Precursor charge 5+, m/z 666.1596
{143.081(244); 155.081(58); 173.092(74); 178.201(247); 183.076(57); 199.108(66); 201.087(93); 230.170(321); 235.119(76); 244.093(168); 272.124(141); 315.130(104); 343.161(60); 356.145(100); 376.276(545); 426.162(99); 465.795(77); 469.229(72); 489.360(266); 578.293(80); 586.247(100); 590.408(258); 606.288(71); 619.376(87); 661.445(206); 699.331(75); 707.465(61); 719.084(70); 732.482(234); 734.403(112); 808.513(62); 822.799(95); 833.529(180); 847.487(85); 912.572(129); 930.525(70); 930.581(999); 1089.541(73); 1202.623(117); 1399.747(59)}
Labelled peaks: 376.276 [y1], 489.360 [y2], 590.408 [y3], 661.445 [y4], 732.482 [y5], 833.529 [y6], 930.581 [y7], 465.795 [y7²⁺], 143.081 [b2], 272.124 [b3], 343.161 [b4], 586.247 [b7], 699.331 [b8], 912.572 [y7-H2O], 155.081 [internal-TA-H2O], 173.092 [internal-TA], 183.076 [internal-AE-H2O], 199.108 [internal-PT], 201.087 [internal-AE], 235.119 [internal-HP], 244.093 [internal-GAD], 315.130 [internal-AGAD], 356.145 [internal-PEE], 469.229 [internal-PEEL], 606.288 [internal-PEELH], 619.376 [internal-NFK[+229.1629]], 734.403 [internal-DNFK[+229.1629]], 230.170 [intact tag]
Peptide: AAEAGADLVM[+15.9949]LDNFK[+229.1629]PEELHPTAATLK[+229.1629]
Reliability: probable
Mods: oxidation on M10, a TMT 6/10/11-plex tag on K15 and a TMT 6/10/11-plex tag on K27
Molecular formula: C142[13C]8H242N34[15N]2O46S
Intensity explained: 82%
Bonds covered: 12 of 26
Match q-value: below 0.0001
Protein: Nicotinate-nucleotide pyrophosphorylase [carboxylating] (Qprt, Q91X91)
Protein positions: 211-237
Organism: Mus musculus

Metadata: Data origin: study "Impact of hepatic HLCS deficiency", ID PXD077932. Taxon: Mus musculus. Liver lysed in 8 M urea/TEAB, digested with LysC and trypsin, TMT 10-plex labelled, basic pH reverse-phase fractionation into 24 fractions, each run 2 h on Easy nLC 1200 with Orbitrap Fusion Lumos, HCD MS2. Digested with trypsin. Spectra from Orbitrap Fusion Lumos, fragmentation method HCD.